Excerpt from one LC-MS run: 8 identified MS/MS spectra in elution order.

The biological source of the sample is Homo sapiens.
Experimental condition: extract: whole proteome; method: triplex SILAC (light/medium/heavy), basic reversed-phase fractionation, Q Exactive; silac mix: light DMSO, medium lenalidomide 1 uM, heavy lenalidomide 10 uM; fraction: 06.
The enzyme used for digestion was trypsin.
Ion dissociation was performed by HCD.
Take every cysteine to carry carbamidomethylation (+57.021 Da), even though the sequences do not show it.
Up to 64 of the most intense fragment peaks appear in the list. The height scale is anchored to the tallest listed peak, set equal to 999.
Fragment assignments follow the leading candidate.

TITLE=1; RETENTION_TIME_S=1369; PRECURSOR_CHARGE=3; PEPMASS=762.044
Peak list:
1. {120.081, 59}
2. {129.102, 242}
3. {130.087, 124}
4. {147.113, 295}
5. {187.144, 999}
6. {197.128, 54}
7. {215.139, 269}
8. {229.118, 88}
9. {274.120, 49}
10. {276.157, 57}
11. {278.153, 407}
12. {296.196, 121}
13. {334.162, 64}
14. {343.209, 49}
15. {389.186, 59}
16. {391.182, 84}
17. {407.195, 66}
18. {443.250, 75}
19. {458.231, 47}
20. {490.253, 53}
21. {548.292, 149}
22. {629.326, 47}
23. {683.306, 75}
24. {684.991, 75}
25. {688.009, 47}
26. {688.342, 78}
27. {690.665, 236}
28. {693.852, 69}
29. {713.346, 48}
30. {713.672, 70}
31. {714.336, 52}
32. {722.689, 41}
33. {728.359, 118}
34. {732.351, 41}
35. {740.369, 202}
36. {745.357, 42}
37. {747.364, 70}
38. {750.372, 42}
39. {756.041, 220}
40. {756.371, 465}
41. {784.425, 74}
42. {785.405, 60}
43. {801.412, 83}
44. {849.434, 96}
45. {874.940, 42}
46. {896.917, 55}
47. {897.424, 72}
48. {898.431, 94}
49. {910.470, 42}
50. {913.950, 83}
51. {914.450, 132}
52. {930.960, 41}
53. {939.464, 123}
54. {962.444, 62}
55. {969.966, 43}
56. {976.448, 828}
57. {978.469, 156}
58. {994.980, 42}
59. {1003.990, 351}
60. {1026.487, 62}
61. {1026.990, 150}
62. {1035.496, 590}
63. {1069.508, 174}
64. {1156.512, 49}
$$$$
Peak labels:
- immonium F, 120.081
- y(1)-H2O, 129.102
- y(1)-NH3, 130.087
- y(1), 147.113
- a(2), 187.144
- b(2)-H2O, 197.128
- b(2), 215.139
- y(2), 278.153
- y(3)-H2O, 389.186
- y(3), 407.195
- b(4), 458.231
- b(10)(2+), 629.326
- y(5), 683.306
- y(16)(3+), 690.665
- b(11)(2+), 693.852
- b(12)-H2O(2+), 728.359
- precursor-H2O(3+), 756.041
- precursor-NH3(3+), 756.371
- b(13)(2+), 801.412
- y(13)(2+), 849.434
- b(14)(2+), 874.940
- y(7), 898.431
- y(14)(2+), 913.950
- y(14)(2+) M+1, 914.450
- b(15)-NH3(2+), 930.960
- b(15)(2+), 939.464
- y(15)-NH3(2+), 969.966
- y(15)(2+), 978.469
- b(16)-H2O(2+), 994.980
- b(16)(2+), 1003.990
- y(16)-H2O(2+), 1026.487
- y(16)-NH3(2+), 1026.990
- y(16)(2+), 1035.496
- b(17)(2+), 1069.508
- y(9), 1156.512
Suggested sequence: TLNEEKRKEEESKFEEMK [0.99]
Modifications: none
Chemical formula: C96H158N26O36S
Share of listed intensity explained: 69%
Protein: Nucleobindin-2 (NUCB2, P80303)
Residues: 194-211

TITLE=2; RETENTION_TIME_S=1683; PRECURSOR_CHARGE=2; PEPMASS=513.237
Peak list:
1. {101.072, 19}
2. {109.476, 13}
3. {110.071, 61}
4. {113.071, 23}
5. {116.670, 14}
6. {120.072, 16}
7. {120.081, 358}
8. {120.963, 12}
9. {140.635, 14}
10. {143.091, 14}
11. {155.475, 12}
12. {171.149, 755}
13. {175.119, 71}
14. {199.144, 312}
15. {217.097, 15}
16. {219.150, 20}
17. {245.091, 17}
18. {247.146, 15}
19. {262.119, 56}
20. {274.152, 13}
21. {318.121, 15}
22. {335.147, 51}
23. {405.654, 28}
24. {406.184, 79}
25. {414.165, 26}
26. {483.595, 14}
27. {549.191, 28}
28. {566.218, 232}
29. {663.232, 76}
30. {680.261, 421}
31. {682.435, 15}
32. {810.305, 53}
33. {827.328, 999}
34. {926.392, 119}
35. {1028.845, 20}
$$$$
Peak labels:
- immonium F, 120.081
- a(2), 171.149
- y(1), 175.119
- b(2), 199.144
- int. VF-CO, 219.150
- int. VF, 247.146
- int. FN, 262.119
- y(2)-NH3, 318.121
- y(2), 335.147
- y(6)-NH3(2+), 405.654
- y(3), 406.184
- y(6)(2+), 414.165
- y(4)-NH3, 549.191
- y(4), 566.218
- y(5)-NH3, 663.232
- y(5), 680.261
- y(6)-NH3, 810.305
- y(6), 827.328
- y(7), 926.392
Suggested sequence: VVFNCACR [0.99]
Modifications: only the fixed ones
Chemical formula: C42H68N14O12S2
Share of listed intensity explained: 93%
Protein: Signal-induced proliferation-associated protein 1 (SIPA1, Q96FS4)
Residues: 628-635

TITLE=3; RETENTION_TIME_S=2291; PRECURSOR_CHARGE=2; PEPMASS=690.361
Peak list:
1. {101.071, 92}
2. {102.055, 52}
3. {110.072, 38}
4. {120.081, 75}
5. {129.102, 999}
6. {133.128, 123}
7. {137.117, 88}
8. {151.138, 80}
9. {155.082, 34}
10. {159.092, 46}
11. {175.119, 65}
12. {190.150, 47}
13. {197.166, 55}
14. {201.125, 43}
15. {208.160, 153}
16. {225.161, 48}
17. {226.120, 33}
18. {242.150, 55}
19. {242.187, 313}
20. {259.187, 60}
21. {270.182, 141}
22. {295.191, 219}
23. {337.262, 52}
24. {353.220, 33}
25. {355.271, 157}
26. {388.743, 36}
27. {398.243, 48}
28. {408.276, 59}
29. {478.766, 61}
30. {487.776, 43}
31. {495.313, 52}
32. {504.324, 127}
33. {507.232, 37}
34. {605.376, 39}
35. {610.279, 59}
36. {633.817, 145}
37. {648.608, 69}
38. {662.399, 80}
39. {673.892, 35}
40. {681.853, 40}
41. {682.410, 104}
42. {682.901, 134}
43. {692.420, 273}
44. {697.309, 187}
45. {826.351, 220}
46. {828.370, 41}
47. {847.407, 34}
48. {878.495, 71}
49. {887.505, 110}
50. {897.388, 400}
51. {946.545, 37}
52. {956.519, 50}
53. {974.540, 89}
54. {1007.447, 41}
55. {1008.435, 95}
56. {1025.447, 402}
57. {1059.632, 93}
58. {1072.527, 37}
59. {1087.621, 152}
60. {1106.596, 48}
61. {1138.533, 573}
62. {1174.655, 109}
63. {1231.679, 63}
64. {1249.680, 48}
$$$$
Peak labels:
- immonium Q, 101.071
- immonium E, 102.055
- immonium F, 120.081
- y(1), 175.119
- b(2)-NH3, 225.161
- b(2), 242.187
- b(3)-H2O, 337.262
- b(3), 355.271
- y(4), 610.279
- y(10)(2+), 633.817
- y(5), 697.309
- y(6), 826.351
- y(7), 897.388
- y(8), 1025.447
- y(9), 1138.533
Suggested sequence: LKLQAESFCQR [0.99]
Modifications: only the fixed ones
Chemical formula: C59H98N18O18S
Share of listed intensity explained: 38%
Protein: Dedicator of cytokinesis protein 8 (DOCK8, Q8NF50)
Residues: 383-393

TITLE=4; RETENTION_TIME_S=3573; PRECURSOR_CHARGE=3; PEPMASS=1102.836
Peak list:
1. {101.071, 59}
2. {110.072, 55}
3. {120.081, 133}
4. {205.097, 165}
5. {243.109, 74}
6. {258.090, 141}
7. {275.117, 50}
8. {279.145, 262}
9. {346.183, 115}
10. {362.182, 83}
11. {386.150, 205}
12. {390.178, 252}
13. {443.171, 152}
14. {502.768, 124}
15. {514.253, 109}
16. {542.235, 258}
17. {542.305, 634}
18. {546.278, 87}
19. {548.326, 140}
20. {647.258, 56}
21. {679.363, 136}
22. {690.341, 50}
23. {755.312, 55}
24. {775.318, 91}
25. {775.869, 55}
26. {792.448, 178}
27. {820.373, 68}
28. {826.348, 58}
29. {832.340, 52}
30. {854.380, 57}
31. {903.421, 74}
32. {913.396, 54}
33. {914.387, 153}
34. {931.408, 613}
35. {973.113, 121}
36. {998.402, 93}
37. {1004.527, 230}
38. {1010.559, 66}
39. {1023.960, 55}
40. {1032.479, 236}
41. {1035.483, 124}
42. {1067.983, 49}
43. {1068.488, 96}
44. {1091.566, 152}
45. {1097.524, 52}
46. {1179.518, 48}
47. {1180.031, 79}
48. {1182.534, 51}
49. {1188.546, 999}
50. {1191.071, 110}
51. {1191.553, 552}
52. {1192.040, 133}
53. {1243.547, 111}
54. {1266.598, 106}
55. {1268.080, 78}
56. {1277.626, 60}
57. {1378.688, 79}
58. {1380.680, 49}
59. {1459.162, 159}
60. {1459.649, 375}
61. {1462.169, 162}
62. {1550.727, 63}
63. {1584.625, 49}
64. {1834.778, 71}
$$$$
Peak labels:
- immonium Q, 101.071
- immonium H, 110.072
- immonium F, 120.081
- b(2), 205.097
- int. GGQ, 243.109
- int. PC, 258.090
- y(4), 346.183
- a(4), 362.182
- int. QPC, 386.150
- b(4), 390.178
- int. GQPC, 443.171
- y(10)(2+), 502.768
- int. PCQGV, 542.235
- y(6), 542.305
- y(11)(2+), 546.278
- b(6), 647.258
- y(7), 679.363
- b(7), 775.318
- y(15)(2+), 775.869
- y(8), 792.448
- b(8), 832.340
- b(9)-H2O, 913.396
- b(9)-NH3, 914.387
- b(9), 931.408
- y(10), 1004.527
- y(20)-NH3(2+), 1023.960
- y(20)(2+), 1032.479
- y(21)(2+), 1067.983
- y(21)(2+) M+1, 1068.488
- y(11), 1091.566
- y(24)-NH3(2+), 1180.031
- y(24)(2+), 1188.546
- b(13), 1243.547
- y(26)(2+), 1266.598
- y(12), 1277.626
- y(13), 1378.688
- y(29)(2+), 1459.162
- y(15), 1550.727
Suggested sequence: FGGQPCQGVPGSAPCGQAGDTWSPDLHPVGGGR [0.99]
Modifications: only the fixed ones
Chemical formula: C140H208N44O46S2
Share of listed intensity explained: 68%
Protein: Protein FAM53B (FAM53B, Q14153)
Residues: 190-222

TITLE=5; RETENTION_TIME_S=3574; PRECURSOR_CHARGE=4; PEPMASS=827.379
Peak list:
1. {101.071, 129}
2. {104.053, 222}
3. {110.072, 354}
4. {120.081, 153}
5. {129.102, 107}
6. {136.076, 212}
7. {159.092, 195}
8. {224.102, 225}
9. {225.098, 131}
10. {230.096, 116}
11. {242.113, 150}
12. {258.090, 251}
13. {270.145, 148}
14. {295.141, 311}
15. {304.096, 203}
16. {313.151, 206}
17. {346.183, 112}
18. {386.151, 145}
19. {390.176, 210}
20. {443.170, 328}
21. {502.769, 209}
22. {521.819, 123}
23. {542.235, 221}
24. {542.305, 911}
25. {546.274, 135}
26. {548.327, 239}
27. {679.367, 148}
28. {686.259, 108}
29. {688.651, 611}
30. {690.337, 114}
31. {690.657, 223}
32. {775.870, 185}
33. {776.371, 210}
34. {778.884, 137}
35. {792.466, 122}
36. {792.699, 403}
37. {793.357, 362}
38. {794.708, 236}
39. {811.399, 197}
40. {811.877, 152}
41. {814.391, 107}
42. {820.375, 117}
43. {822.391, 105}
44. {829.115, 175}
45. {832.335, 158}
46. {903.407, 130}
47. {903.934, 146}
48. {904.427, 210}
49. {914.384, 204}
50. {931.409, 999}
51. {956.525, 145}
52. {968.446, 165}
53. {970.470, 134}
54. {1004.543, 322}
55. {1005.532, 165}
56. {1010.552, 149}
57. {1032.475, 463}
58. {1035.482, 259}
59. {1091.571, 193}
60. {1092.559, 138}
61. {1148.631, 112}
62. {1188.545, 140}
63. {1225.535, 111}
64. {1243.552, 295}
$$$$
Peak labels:
- immonium Q, 101.071
- immonium H, 110.072
- immonium F, 120.081
- immonium W, 159.092
- int. PGS-H2O, 224.102
- int. PC-CO, 230.096
- int. PGS, 242.113
- int. PC, 258.090
- int. PGSA, 313.151
- y(4), 346.183
- int. QPC, 386.151
- b(4), 390.176
- int. GQPC, 443.170
- y(10)(2+), 502.769
- y(6), 542.305
- y(11)(2+), 546.274
- y(7), 679.367
- y(20)(3+), 688.651
- y(15)(2+), 775.870
- y(15)(2+) M+1, 776.371
- y(24)(3+), 792.699
- y(16)(2+), 811.399
- b(8), 832.335
- y(18)(2+), 903.934
- y(18)(2+) M+1, 904.427
- b(9)-NH3, 914.384
- b(9), 931.409
- y(10), 1004.543
- y(20)(2+), 1032.475
- y(11), 1091.571
- y(24)(2+), 1188.545
- b(13)-H2O, 1225.535
- b(13), 1243.552
Suggested sequence: FGGQPCQGVPGSAPCGQAGDTWSPDLHPVGGGR [0.90]
Modifications: only the fixed ones
Chemical formula: C140H208N44O46S2
Share of listed intensity explained: 63%
Protein: Protein FAM53B (FAM53B, Q14153)
Residues: 190-222

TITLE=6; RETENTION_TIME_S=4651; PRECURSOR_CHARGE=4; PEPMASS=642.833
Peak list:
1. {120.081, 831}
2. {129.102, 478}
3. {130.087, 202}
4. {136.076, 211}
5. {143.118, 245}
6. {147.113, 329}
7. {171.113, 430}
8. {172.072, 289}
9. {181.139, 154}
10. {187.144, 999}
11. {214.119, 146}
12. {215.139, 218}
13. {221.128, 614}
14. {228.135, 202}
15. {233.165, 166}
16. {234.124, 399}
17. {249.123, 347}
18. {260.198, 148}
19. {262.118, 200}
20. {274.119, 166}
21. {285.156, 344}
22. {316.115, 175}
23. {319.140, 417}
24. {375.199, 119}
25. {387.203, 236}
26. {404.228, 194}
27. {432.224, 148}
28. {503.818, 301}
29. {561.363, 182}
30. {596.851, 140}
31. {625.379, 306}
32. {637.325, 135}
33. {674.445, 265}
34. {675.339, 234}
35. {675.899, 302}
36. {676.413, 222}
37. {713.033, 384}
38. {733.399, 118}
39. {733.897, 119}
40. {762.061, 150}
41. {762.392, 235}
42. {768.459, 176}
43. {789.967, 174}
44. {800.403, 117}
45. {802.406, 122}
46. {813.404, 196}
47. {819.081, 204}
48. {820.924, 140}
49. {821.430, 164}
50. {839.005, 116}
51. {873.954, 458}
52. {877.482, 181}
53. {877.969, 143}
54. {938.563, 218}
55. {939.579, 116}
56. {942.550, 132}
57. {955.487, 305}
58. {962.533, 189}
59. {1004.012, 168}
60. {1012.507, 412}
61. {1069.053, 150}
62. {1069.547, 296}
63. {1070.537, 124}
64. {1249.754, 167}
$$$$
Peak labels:
- immonium F, 120.081
- y(1)-H2O, 129.102
- y(1)-NH3, 130.087
- immonium Y, 136.076
- a(2), 143.118
- y(1), 147.113
- b(2), 171.113
- int. GN, 172.072
- y(3)(2+), 187.144
- int. TL, 215.139
- int. LN, 228.135
- int. NF-CO, 234.124
- y(2), 260.198
- int. NF, 262.118
- b(3), 285.156
- int. GNF, 319.140
- a(4), 404.228
- b(4), 432.224
- y(9)(2+), 503.818
- y(5), 561.363
- y(11)(2+), 596.851
- y(18)(3+), 637.325
- y(6), 674.445
- y(19)(3+), 675.339
- y(20)(3+), 713.033
- y(14)(2+), 733.399
- y(14)(2+) M+1, 733.897
- y(21)(3+), 762.061
- y(21)(3+) M+1, 762.392
- y(23)(3+), 819.081
- y(17)(2+), 873.954
- y(18)(2+), 955.487
- y(19)(2+), 1012.507
- y(20)(2+), 1069.053
- y(20)(2+) M+1, 1069.547
Suggested sequence: IGNFLNYGSHTGDADGFKISTLLK [0.99]
Modifications: none
Chemical formula: C116H178N30O36
Share of listed intensity explained: 65%
Protein: Inverted formin-2 (INF2, Q27J81)
Residues: 764-787

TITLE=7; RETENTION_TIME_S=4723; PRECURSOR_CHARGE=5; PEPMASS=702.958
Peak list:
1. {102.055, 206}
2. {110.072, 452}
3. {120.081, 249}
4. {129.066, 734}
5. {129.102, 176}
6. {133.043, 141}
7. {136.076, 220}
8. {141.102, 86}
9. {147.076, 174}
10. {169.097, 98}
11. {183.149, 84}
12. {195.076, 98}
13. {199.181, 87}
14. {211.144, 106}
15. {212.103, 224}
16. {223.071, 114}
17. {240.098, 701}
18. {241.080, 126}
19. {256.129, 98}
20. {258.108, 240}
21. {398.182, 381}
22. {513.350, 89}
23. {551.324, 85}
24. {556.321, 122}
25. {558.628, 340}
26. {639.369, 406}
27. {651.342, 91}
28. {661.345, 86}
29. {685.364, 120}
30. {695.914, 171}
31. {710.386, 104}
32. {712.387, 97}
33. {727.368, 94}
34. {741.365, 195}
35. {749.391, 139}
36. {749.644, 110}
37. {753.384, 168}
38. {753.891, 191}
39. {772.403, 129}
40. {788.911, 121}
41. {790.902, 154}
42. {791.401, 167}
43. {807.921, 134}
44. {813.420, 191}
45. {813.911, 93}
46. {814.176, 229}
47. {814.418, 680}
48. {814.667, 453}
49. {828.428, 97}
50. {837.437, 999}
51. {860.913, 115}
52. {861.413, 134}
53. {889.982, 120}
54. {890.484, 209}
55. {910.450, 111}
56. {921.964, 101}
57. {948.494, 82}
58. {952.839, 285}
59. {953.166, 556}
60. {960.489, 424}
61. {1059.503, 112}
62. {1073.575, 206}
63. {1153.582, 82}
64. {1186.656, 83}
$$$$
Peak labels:
- a(1), 102.055
- immonium H, 110.072
- immonium F, 120.081
- y(1)-H2O, 129.102
- immonium C(cam), 133.043
- immonium Y, 136.076
- int. PA-CO, 141.102
- int. PA, 169.097
- int. PL-CO, 183.149
- int. PL, 211.144
- b(2)-H2O, 240.098
- b(2)-NH3, 241.080
- int. PAS, 256.129
- b(2), 258.108
- int. PYH, 398.182
- y(5), 556.321
- y(15)(3+), 558.628
- y(6), 685.364
- y(14)(2+), 788.911
- y(7), 813.420
- y(15)-H2O(2+), 828.428
- y(15)(2+), 837.437
- b(14)-H2O(2+), 860.913
- b(14)-H2O(2+) M+1, 861.413
- b(15)-H2O(2+), 910.450
- y(25)(3+), 952.839
- y(25)(3+) M+1, 953.166
- y(8), 960.489
- y(9), 1073.575
- y(20)(2+), 1153.582
- y(10), 1186.656
Suggested sequence: EQPYHPPDIKPLYCVPASMTLLFQESGHKK [0.90]
Modifications: only the fixed ones
Chemical formula: C160H244N40O45S2
Share of listed intensity explained: 55%
Protein: Eukaryotic translation initiation factor 2D (EIF2D, P41214)
Residues: 373-402

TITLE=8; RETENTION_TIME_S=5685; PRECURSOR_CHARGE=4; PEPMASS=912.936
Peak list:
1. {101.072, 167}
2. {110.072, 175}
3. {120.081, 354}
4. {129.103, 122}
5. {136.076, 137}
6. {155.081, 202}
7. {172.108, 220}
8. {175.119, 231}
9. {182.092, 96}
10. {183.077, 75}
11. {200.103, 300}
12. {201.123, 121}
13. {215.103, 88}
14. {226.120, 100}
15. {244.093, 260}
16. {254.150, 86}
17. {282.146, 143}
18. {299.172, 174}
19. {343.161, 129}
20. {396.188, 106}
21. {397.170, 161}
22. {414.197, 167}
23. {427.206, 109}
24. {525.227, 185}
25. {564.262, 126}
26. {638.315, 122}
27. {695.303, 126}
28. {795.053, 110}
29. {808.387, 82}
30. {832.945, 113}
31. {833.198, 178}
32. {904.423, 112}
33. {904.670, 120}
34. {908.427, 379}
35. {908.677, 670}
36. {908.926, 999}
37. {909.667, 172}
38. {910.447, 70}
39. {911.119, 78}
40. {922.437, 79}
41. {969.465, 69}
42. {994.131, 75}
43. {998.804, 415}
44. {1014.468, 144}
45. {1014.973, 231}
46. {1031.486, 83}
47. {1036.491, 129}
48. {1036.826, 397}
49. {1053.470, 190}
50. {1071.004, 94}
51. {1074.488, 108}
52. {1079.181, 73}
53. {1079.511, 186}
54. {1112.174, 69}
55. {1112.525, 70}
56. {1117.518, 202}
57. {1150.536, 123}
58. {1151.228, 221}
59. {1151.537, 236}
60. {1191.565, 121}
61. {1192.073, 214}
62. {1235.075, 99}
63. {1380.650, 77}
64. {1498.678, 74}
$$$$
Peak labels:
- a(1), 101.072
- immonium H, 110.072
- immonium F, 120.081
- a(2), 172.108
- y(1), 175.119
- b(2)-H2O, 182.092
- b(2)-NH3, 183.077
- b(2), 200.103
- int. IS, 201.123
- int. VD, 215.103
- int. DQ, 244.093
- b(3)-NH3, 282.146
- b(3), 299.172
- int. VDQ, 343.161
- b(4)-H2O, 396.188
- b(4)-NH3, 397.170
- b(4), 414.197
- y(3), 427.206
- b(5)-NH3, 525.227
- y(4), 564.262
- b(6)-NH3, 638.315
- y(5), 695.303
- y(6), 808.387
- y(14)(2+), 908.427
- precursor-NH3(4+), 908.677
- b(17)-NH3(2+), 908.926
- y(25)(3+), 998.804
- y(16)(2+), 1014.468
- y(16)(2+) M+1, 1014.973
- y(26)(3+), 1036.491
- y(26)(3+) M+1, 1036.826
- y(8), 1053.470
- y(27)(3+), 1079.181
- y(27)(3+) M+1, 1079.511
- y(28)(3+), 1117.518
- y(29)(3+), 1150.536
- y(19)(2+), 1191.565
- y(19)(2+) M+1, 1192.073
- y(20)(2+), 1235.075
- y(11), 1380.650
Suggested sequence: QAVDQISSGFFSPKEPDCFKDIVNMLMHHDR [0.99]
Modifications: only the fixed ones
Chemical formula: C159H242N44O49S3
Share of listed intensity explained: 75%
Protein: Glycogen phosphorylase, brain form (PYGB, P11216)
Residues: 741-771